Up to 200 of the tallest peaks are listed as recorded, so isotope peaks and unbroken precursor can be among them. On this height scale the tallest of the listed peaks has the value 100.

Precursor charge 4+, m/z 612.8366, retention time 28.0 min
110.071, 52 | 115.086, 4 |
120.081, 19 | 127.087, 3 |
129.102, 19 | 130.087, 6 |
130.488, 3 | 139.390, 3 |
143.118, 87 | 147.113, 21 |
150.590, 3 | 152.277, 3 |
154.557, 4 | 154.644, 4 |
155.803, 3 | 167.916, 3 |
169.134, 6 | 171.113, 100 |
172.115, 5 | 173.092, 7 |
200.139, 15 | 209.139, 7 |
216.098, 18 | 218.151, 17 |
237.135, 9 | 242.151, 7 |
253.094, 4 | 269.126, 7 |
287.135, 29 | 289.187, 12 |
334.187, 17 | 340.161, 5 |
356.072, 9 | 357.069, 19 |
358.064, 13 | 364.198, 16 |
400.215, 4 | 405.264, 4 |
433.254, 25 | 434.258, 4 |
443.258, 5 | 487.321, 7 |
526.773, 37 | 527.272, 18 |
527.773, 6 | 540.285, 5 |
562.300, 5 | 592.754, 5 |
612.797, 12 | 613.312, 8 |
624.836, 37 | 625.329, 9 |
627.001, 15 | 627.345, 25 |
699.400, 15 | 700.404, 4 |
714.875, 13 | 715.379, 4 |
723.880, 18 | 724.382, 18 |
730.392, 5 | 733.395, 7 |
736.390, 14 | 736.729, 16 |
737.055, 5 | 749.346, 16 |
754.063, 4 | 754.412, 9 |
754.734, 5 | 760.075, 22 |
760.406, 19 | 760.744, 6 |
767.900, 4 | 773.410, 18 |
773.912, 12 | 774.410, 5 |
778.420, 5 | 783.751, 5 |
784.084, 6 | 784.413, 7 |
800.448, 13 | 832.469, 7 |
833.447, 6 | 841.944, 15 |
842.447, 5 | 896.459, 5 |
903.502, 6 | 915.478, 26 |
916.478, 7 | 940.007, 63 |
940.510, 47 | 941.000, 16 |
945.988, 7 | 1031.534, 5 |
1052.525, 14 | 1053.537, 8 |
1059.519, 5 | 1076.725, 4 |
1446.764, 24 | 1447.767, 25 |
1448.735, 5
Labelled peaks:
147.113	y1 +K
218.151	y2 +A
289.187	y3 +A
487.321	y5 +VV
699.400	y7 +PD
800.448	y8 +T
915.478	y9 +D
1052.525	y10 +H
526.773	y10^2
624.836	y12^2 +PV
1446.764	y14 +PT
723.880	y14^2
773.410	y15^2 +V
841.944	y16^2 +H
940.007	y18^2 +PV
627.001	y18^3
736.390	y21^3 +TNL
760.075	y22^3 +A
783.751	y23^3 +A
171.113	b2 +VA
242.151	b3 +A
903.502	b9
129.102	y1-H2O
130.087	y1-NH3
200.139	y2-H2O
714.875	y14-H2O^2
833.447	y16-NH3^2
443.258	b9-H2O^2
143.118	a2
173.092	AT internal
209.139	VH-CO internal
216.098	TN internal
237.135	VH internal
253.094	HD internal
269.126	ATN-H2O internal
287.135	ATN internal
334.187	PVH internal
400.215	ATNL internal
433.254	PVHV internal
110.071	imm H
172.115	b2 iso1
434.258	PVHV internal iso1
527.272	y10^2 iso1
527.773	y10^2 iso2
700.404	y7 iso1
715.379	y14-H2O^2 iso1
724.382	y14^2 iso1
736.729	y21^3 iso1
760.406	y22^3 iso1
760.744	y22^3 iso2
773.912	y15^2 iso1
774.410	y15^2 iso2
784.084	y23^3 iso1
784.413	y23^3 iso2
842.447	y16^2 iso1
916.478	y9 iso1
940.510	y18^2 iso1
1053.537	y10 iso1
1447.767	y14 iso1
Call: VAATNLPVHVPTPVHDTPDVVAAK (almost certain, 99%)
Modified residues: none; Calculated monoisotopic mass: 2447.3173 Da; Error: +0.0 ppm; Intensity explained: 77%; Cleavages seen: 16 of 23; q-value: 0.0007; Protein match: Uncharacterized protein (ANN_02446, A0ABQ8TZJ5); Taxon: Periplaneta americana; Observed mass: 2447.317 Da; Order not fixed by the main ion series: T4-L6, P7-V8, P11-T12, P13-V14, P18-D19

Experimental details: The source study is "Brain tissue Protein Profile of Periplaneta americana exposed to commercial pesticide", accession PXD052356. This sample is of Periplaneta americana origin. Experimental condition: material: brain tissue; treatment: commercial pesticide (Laxman Rekha). Enzymatic digestion was performed using trypsin. Instrument: Q Exactive; fragmentation: HCD.